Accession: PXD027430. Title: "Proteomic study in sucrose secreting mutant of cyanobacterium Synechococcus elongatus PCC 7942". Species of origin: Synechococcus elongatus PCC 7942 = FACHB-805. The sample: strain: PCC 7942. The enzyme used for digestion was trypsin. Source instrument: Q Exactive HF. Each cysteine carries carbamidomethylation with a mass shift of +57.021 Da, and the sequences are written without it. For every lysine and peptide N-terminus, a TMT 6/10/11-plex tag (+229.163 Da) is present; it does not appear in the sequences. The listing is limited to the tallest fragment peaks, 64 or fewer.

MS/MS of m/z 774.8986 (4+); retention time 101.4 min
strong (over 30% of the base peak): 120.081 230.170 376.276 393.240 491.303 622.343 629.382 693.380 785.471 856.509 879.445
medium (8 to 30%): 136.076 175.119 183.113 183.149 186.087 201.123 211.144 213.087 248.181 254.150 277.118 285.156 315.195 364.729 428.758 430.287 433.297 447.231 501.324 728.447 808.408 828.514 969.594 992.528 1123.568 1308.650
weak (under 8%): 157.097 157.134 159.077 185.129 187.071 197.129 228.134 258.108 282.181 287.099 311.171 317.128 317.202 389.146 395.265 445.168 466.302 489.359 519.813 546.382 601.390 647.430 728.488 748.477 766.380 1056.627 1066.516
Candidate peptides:
  SIAQVGAISAGNDFEVGQMIADAMDK - firm, 99%
Mods: only the fixed ones
Formula: C127[13C]8H220N32[15N]2O44S2
Matched intensity: 72%
Cleavages seen: 18 of 25
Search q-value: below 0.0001
Neutral mass: 3095.565 Da
Residues whose order the peaks leave open: A10-V16, G17-Q18
Peak annotations: 376.276 y1 | 491.303 y2 | 622.343 y3 | 693.380 y4 | 808.408 y5 | 879.445 y6 | 992.528 y7 | 1123.568 y8 | 1308.650 y10 | 317.202 b1 | 430.287 b2 | 501.324 b3 | 629.382 b4 | 728.447 b5 | 785.471 b6 | 856.509 b7 | 969.594 b8 | 1056.627 b9 | 601.390 a4 | 828.514 a7 | 157.097 internal VG | 157.134 internal IA-28 | 159.077 internal SA | 183.113 internal IS-18 | 185.129 internal IA | 186.087 internal GQ | 187.071 internal AD | 201.123 internal IS | 228.134 internal QV | 258.108 internal ADA | 277.118 internal FE | 285.156 internal QVG | 287.099 internal GND | 317.128 internal GQM | 389.146 internal ADAM | 120.081 imm F | 230.170 intact tag